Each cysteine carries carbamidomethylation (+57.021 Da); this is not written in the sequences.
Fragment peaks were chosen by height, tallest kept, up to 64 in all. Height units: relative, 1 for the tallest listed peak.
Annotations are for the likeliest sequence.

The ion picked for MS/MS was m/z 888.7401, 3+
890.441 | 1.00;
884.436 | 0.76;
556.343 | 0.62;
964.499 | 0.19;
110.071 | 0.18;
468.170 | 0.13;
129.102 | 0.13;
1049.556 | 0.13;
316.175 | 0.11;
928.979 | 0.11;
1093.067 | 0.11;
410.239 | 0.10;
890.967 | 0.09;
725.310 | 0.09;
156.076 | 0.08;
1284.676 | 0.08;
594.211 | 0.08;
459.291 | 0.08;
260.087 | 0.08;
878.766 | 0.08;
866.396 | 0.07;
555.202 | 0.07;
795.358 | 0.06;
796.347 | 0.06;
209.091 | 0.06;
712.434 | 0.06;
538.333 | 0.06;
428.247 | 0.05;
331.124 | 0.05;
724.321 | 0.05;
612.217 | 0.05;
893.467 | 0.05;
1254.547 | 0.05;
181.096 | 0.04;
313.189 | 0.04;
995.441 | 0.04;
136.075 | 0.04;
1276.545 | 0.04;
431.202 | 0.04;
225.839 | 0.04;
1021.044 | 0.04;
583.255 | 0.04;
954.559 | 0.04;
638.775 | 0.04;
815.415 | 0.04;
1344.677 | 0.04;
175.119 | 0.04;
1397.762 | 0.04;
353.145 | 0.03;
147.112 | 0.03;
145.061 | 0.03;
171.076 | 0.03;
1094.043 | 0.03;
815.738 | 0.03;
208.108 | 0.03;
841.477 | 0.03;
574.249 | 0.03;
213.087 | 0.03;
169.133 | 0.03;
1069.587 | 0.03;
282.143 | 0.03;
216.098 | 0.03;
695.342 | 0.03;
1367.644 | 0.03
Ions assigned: {"156.076": "y1 +H", "1276.545": "y11", "638.775": "y11++", "110.071": "imm H", "136.075": "imm Y"}
Candidate peptides:
  KLGYTTGHIWACPPSEGDDYIFH, doubtful

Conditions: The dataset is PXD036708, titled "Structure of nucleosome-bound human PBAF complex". The sample was obtained from Homo sapiens. Conditions of this sample: strain: Expi293F; material: purified recombinant PBAF complex bound to acetylated nucleosome; treatment: DSS cross-linking with ADP-BeF3. The enzyme used for digestion was trypsin. These are HCD spectra acquired on Q Exactive.